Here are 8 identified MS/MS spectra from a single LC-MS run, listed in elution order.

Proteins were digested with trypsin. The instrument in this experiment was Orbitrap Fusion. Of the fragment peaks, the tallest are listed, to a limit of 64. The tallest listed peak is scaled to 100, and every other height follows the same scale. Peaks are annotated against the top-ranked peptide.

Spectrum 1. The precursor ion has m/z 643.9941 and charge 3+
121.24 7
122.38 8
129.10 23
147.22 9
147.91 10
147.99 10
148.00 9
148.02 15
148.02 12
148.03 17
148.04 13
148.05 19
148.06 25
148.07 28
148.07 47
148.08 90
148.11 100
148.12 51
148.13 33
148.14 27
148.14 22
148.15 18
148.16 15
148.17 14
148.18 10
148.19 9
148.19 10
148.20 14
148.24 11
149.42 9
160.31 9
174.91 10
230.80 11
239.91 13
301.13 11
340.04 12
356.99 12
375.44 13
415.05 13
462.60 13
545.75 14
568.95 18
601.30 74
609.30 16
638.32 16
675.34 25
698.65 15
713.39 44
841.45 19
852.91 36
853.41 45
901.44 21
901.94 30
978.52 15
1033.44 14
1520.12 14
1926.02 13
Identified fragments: 713.39 -> y6; 841.45 -> y7 +Q; 978.52 -> y8 +H; 675.34 -> y11++ +PHH; 852.91 -> y14++ +PEE; 568.95 -> y14+++; 901.44 -> y15++ +P; 601.30 -> y15+++; 609.30 -> b10++; 638.32 -> precursor-NH3+++; 853.41 -> y14++ 13C; 901.94 -> y15++ 13C
Match: KPPEEPHHHQPSKPER - 90%
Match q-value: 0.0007

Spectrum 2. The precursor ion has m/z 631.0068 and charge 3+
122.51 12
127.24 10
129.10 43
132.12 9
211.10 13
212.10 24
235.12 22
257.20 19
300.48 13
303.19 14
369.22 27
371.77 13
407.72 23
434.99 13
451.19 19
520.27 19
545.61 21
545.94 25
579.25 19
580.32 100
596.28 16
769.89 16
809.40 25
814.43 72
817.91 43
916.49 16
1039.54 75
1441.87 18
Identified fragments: 369.22 -> y3 +PPR; 580.32 -> y5 +PN; 814.43 -> y7 +PH; 407.72 -> y7++; 1039.54 -> y9 +PQ; 520.27 -> y9++; 817.91 -> y15++; 545.61 -> y15+++; 257.20 -> b2 +KK; 129.10 -> b2++; 809.40 -> y15-NH3++; 212.10 -> internal-PN; 235.12 -> internal-PH; 596.28 -> internal-PNANAQ; 545.94 -> y15+++ 13C
Match: KKPNANAQPQPHPNPPR - 90%
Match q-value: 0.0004

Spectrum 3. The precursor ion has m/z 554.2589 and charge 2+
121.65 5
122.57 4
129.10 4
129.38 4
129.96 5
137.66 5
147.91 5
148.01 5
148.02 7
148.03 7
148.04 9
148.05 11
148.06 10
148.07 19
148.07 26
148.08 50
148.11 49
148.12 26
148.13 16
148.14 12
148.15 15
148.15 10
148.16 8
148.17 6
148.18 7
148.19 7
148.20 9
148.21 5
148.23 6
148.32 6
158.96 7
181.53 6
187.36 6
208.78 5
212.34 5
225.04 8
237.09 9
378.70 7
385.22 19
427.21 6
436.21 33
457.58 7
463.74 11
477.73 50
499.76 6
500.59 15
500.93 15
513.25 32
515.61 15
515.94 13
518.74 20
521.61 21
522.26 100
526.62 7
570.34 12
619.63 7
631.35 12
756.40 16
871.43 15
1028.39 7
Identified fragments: 237.09 -> y2 +M[Oxidation]A; 385.22 -> b3 +RLD; 570.34 -> b5 +GK; 756.40 -> b7 +GE; 378.70 -> b7++; 871.43 -> b8 +D; 436.21 -> b8++; 427.21 -> b8-H2O++; 522.26 -> precursor-CH4SO++
Match: RLDGKGEDM[Oxidation]A - 90%
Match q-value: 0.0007

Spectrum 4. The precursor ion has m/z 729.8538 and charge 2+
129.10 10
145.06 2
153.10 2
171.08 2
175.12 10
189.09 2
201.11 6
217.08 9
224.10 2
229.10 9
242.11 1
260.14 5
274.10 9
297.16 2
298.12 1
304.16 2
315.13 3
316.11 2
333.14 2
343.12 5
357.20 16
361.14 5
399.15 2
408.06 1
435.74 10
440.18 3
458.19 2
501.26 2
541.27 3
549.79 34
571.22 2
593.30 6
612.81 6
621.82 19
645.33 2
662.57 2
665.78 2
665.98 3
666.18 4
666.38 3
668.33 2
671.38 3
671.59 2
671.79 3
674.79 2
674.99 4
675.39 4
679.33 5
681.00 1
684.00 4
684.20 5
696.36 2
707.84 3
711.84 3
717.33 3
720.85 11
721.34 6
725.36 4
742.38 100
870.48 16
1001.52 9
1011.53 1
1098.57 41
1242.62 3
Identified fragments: 175.12 -> y1 +R; 304.16 -> y2 +E; 645.33 -> y5 +NQV; 742.38 -> y6 +P; 870.48 -> y7 +K; 435.74 -> y7++; 1001.52 -> y8 +M; 501.26 -> y8++; 1098.57 -> y9 +P; 549.79 -> y9++; 593.30 -> y10++ +S; 1242.62 -> y11 +G; 621.82 -> y11++; 679.33 -> y12++ +D; 217.08 -> b2 +TD; 274.10 -> b3 +G; 361.14 -> b4 +S; 458.19 -> b5 +P; 717.33 -> b7 +MK; 725.36 -> y6-NH3; 541.27 -> y9-NH3++; 612.81 -> y11-H2O++; 343.12 -> b4-H2O; 440.18 -> b5-H2O; 571.22 -> b6-H2O; 189.09 -> a2; 333.14 -> a4; 720.85 -> precursor-H2O++; 721.34 -> precursor-NH3++; 145.06 -> internal-GS; 201.11 -> internal-PM-CO; 224.10 -> internal-GSP-H2O; 229.10 -> internal-PM; 242.11 -> internal-GSP; 260.14 -> internal-MK; 357.20 -> internal-PMK
Match: TDGSPMKPNQVER - 99%
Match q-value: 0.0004

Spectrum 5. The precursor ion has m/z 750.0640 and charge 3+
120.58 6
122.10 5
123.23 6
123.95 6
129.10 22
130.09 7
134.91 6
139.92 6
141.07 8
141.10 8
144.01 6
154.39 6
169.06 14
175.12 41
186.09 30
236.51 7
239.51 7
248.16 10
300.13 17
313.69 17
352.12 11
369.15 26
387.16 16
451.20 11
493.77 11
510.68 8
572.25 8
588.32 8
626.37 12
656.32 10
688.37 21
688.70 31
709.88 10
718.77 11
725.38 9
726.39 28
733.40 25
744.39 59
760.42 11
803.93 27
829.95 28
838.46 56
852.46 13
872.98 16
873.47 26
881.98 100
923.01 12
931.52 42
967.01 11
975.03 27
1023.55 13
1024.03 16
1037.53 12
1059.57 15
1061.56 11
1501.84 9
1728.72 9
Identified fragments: 175.12 -> y1 +R; 626.37 -> y5; 313.69 -> y5++; 493.77 -> y9++; 733.40 -> y13++; 838.46 -> y15++ +PI; 881.98 -> y16++ +S; 931.52 -> y17++ +V; 975.03 -> y18++ +S; 688.37 -> y19+++ +N; 726.39 -> y20+++ +N; 186.09 -> b2 +AN; 300.13 -> b3 +N; 387.16 -> b4 +S; 1037.53 -> b20++; 829.95 -> y15-NH3++; 872.98 -> y16-H2O++; 873.47 -> y16-NH3++; 923.01 -> y17-NH3++; 1023.55 -> y19-NH3++; 169.06 -> b2-NH3; 369.15 -> b4-H2O; 744.39 -> precursor-NH3+++; 688.70 -> y19+++ 13C
Match: ANNSVSPIPRPESSVSPPTRR - 90%
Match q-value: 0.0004

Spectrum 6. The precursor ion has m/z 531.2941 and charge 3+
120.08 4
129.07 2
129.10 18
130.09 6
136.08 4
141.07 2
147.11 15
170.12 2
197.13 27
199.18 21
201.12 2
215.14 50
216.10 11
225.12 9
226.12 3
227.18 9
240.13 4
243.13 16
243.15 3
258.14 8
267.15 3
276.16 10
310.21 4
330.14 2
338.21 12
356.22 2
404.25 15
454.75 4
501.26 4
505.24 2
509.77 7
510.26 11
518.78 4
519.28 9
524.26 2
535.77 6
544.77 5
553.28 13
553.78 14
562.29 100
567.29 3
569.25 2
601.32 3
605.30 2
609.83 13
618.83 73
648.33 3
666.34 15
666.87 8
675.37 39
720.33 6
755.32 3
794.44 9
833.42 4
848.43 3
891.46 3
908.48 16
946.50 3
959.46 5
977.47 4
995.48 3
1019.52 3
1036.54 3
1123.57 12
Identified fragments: 147.11 -> y1 +K; 276.16 -> y2 +E; 404.25 -> y3 +K; 519.28 -> y4 +D; 666.34 -> y5 +F; 794.44 -> y6 +K; 908.48 -> y7 +N; 454.75 -> y7++; 1036.54 -> y8 +Q; 518.78 -> y8++; 1123.57 -> y9 +S; 562.29 -> y9++; 618.83 -> y10++ +L; 675.37 -> y11++ +L; 243.13 -> b2 +EL; 356.22 -> b3 +L; 129.10 -> y1-H2O; 130.09 -> y1-NH3; 258.14 -> y2-H2O; 648.33 -> y5-H2O; 891.46 -> y7-NH3; 1019.52 -> y8-NH3; 509.77 -> y8-H2O++; 510.26 -> y8-NH3++; 553.28 -> y9-H2O++; 553.78 -> y9-NH3++; 609.83 -> y10-H2O++; 225.12 -> b2-H2O; 338.21 -> b3-H2O; 215.14 -> a2; 199.18 -> internal-LL-CO; 201.12 -> internal-LS; 216.10 -> internal-SQ; 227.18 -> internal-LL; 243.15 -> internal-NK; 330.14 -> internal-SQN; 505.24 -> internal-NKFD; 120.08 -> imm F
Match: ELLLSQNKFDKEK - 99%
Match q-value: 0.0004

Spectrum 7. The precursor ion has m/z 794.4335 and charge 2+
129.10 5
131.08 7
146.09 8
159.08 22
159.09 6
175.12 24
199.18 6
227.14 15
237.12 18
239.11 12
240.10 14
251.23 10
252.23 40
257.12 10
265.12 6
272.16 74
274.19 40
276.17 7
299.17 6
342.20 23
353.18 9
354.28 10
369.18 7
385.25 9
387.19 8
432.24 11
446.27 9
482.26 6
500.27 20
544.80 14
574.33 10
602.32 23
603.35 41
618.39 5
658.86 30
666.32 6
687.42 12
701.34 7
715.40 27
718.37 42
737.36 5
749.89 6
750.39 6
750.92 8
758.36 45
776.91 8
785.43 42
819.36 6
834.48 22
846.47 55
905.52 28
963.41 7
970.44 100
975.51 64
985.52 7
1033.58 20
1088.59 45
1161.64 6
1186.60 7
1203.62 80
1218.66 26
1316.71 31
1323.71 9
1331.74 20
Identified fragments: 175.12 -> y1 +R; 274.19 -> y2 +V; 603.35 -> y5 +SLE; 718.37 -> y6 +D; 846.47 -> y7 +K; 975.51 -> y8 +E; 1088.59 -> y9 +L; 544.80 -> y9++; 1203.62 -> y10 +D; 602.32 -> y10++; 1316.71 -> y11 +L; 658.86 -> y11++; 715.40 -> y12++ +L; 750.92 -> y13++ +A; 159.08 -> b2 +SA; 272.16 -> b3 +L; 385.25 -> b4 +L; 500.27 -> b5 +D; 985.52 -> b9; 1186.60 -> y10-NH3; 482.26 -> b5-H2O; 131.08 -> a2; 785.43 -> precursor-H2O++; 342.20 -> internal-LLD
Match: SALLDLEKDSLEVR - 99%
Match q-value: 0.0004

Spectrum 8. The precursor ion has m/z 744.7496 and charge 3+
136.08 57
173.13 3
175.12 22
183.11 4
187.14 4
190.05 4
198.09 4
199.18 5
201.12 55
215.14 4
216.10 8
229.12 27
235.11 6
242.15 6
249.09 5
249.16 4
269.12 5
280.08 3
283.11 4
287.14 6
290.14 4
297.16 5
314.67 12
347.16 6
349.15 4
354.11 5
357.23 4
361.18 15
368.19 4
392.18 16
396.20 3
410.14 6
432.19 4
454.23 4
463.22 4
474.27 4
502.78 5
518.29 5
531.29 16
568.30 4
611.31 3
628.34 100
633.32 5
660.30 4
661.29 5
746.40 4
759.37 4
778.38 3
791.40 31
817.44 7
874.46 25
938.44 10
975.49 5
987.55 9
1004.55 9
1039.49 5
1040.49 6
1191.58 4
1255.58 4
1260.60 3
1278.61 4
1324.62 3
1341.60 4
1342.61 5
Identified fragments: 175.12 -> y1 +R; 518.29 -> y4 +ETI; 633.32 -> y5 +D; 746.40 -> y6 +L; 817.44 -> y7 +A; 874.46 -> y8 +G; 987.55 -> y9 +L; 1004.55 -> b9; 502.78 -> b9++; 199.18 -> a2
Match: LLQAHALQELQLGALDETIR - 90%
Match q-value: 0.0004
Looks chimeric with: DLYANTVLSGGTTM[Oxidation]YPGIADR/3 at m/z 744.36, with 229.12 -> b2; 290.14 -> y2; 361.18 -> y3; 392.18 -> b3; 463.22 -> b4; 474.27 -> y4; 531.29 -> y5; 628.34 -> y6; 791.40 -> y7; 938.44 -> y8; 1039.49 -> y9; 1341.60 -> y13